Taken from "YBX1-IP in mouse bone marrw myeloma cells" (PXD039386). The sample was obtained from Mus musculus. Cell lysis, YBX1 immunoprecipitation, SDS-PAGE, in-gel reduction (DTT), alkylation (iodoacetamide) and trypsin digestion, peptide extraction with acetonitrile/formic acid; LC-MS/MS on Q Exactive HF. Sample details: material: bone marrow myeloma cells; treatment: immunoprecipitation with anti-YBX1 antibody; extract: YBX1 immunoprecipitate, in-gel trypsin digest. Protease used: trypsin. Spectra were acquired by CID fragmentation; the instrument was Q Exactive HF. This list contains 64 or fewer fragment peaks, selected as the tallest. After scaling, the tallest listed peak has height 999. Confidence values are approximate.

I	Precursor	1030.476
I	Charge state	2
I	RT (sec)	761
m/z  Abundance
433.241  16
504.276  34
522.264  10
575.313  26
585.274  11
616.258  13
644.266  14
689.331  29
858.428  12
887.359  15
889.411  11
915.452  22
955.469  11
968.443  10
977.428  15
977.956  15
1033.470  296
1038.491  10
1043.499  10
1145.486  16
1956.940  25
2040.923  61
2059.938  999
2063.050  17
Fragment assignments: y4+ = 433.241, y5+ = 504.276, y6+ = 575.313, y9+ = 858.428, y10+ = 915.452, y12+ = 1043.499, y12++ = 522.264, b6+ = 644.266, b12+ = 1145.486, precursor+ = 2059.938
Rank 1: APC[Carbamidomethyl]VSESQSAGAGPAN[Deamidated]AATQGK (0.85)
PTMs: carbamidomethylation on C3 and deamidation on N16
Molecular formula: C82H134N26O34S
Matched intensity: 68%
Bonds covered: 7 of 21
Protein match: PALM2-AKAP2 fusion protein (Pakap, O54931)
Measured neutral mass: 2058.937 Da
Residues the ladder does not order: A1-E6, S7-A10, G11-A12, P14-N16, T19-K22